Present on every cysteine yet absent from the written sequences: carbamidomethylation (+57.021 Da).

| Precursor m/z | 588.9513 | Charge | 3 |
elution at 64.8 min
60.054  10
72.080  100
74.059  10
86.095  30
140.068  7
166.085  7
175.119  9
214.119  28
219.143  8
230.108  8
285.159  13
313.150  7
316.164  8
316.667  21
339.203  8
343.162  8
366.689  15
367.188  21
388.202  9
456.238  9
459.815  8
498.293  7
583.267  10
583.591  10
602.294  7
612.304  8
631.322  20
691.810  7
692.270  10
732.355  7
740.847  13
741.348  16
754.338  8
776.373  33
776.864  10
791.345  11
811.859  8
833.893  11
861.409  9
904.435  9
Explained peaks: none made
Peptide: unidentified
Precursor neutral mass: 1763.832 Da

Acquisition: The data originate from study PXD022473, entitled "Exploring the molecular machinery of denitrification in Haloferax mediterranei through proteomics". In terms of species, the sample is from Haloferax mediterranei ATCC 33500. Sample conditions: strain: R-4 (ATCC 33500); material: membrane fraction (detergent micelles); genotype: wild type; treatment: anaerobic with 50 mM nitrate (denitrifying); time: 6 days anaerobic incubation; medium: 20% salt water with 0.5% yeast extract; extract: Triton X-100 solubilised membrane proteins; method: reversed-phase peptide LC, positive ESI QTOF, Auto MS/MS. Proteins were subjected to digestion with trypsin. Fragmentation: CID.